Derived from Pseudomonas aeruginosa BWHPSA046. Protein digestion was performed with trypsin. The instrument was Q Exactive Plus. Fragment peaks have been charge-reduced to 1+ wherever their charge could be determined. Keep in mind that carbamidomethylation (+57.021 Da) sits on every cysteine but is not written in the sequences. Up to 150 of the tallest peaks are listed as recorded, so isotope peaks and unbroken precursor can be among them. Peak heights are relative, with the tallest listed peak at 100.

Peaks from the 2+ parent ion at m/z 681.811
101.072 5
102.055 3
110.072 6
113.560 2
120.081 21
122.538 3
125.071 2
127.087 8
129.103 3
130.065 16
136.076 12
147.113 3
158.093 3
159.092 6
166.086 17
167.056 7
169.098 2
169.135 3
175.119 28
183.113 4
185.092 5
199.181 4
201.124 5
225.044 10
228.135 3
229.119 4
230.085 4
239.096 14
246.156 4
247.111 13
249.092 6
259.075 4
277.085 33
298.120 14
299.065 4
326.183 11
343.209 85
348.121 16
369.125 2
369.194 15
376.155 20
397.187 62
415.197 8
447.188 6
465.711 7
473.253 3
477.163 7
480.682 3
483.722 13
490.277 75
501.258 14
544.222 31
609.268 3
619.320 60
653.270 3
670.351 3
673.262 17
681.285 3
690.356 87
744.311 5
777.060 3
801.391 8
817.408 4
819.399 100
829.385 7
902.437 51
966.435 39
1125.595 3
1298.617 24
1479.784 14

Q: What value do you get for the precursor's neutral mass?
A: First m/z − 1.00728, then × 2: 1361.607 Da.

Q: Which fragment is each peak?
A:
175.119,y1+
246.156,y2+
343.209,y3+
490.277,y4+
619.320,y5+
690.356,y6+
819.399,y7+
966.435,y8+
483.722,y8++
298.120,b2+
397.187,b3+
544.222,b4+
673.262,b5+
158.093,y1-NH3+
326.183,y3-NH3+
473.253,y4-NH3+
801.391,y7-H2O+
902.437,y8-CH4SO+
609.268,b5-CH4SO+
369.194,a3+
169.098,internal PA
247.111,internal VM[Oxidation]
249.092,internal M[Oxidation]E-CO
259.075,internal M[Oxidation]E-H2O
277.085,internal M[Oxidation]E
348.121,internal M[Oxidation]EA
376.155,internal VM[Oxidation]E
447.188,internal VM[Oxidation]EA
477.163,internal M[Oxidation]EAE
101.072,imm(Q)
102.055,imm(E)
120.081,imm(F)
159.092,imm(W)

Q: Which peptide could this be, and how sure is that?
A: [Gln->pyro-Glu]-QWVM[Oxidation]EAEFPAR
Certainty: 0.99

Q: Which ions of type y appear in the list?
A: y1, y2, y3, y4, y5, y6, y7 and y8.